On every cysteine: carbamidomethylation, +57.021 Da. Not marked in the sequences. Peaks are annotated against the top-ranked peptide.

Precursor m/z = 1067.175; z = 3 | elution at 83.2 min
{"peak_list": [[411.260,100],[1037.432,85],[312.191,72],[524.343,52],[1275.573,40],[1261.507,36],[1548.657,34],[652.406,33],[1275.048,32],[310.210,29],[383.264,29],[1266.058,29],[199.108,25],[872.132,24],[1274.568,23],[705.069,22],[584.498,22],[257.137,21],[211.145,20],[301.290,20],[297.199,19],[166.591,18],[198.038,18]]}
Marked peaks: {"1037.432": "y9", "1261.507": "y11", "1548.657": "y14", "1274.568": "y24++", "199.108": "b2", "312.191": "b3", "411.260": "b4", "524.343": "b5", "652.406": "b6", "1266.058": "y24-NH3++", "383.264": "a4", "211.145": "int PI", "310.210": "int PIV"}
Proposed sequence: TPIVIQPASATETTQLTADSHPSYHTDGFN
Estimated confidence: 0.90
Lower-ranked matches: none in contention
PTMs: none
Molecular formula: C139H211N37O50
Theoretical neutral mass: 3198.5106 Da
Share of listed intensity explained: 71%
Bonds covered: 8 of 29
Measured neutral mass: 3198.503 Da
Cleavage: one end was not made by the enzyme

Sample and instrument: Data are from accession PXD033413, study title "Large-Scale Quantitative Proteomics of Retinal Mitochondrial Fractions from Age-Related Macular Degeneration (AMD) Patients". Organism: Homo sapiens. The digesting enzyme was trypsin. Mass spectrometer used: Orbitrap Fusion Lumos.